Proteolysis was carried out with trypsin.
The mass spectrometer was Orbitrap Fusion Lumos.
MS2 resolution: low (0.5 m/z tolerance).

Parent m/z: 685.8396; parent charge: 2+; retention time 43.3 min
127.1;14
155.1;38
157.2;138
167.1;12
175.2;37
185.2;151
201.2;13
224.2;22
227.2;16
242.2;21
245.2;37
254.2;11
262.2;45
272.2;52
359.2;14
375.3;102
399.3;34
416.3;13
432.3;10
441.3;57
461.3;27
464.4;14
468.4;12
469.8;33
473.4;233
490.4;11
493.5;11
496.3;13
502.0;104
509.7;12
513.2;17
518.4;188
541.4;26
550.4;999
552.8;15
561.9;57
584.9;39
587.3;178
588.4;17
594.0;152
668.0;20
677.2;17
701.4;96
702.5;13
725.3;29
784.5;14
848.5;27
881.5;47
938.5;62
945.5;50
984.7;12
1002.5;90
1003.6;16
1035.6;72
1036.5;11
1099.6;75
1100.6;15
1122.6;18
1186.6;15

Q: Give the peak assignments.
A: y1 at 175.2; y2 at 262.2; y3 at 375.3; y5 at 587.3; y6 at 701.4; y7 at 848.5; y8 at 945.5; y9 at 1002.5; y9(2+) at 502.0; y10 at 1099.6; y10(2+) at 550.4; y11(2+) at 594.0; b2 at 185.2; b3 at 272.2; b9 at 881.5; y2-NH3 at 245.2; y10-H2O(2+) at 541.4; y11-H2O(2+) at 584.9; a2 or y1-H2O at 157.2; y8(2+) or y4-NH3 at 473.4; y5+i at 588.4; y6+i at 702.5; y9+i at 1003.6; y10+i at 1100.6

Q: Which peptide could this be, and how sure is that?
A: ALSPGPM[Oxidation]NPDISR
Confidence: 0.99

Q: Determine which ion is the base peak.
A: The signal at m/z 550.4 is annotated y10(2+): the last 10 residues (PGPMNPDISR), charge 2+.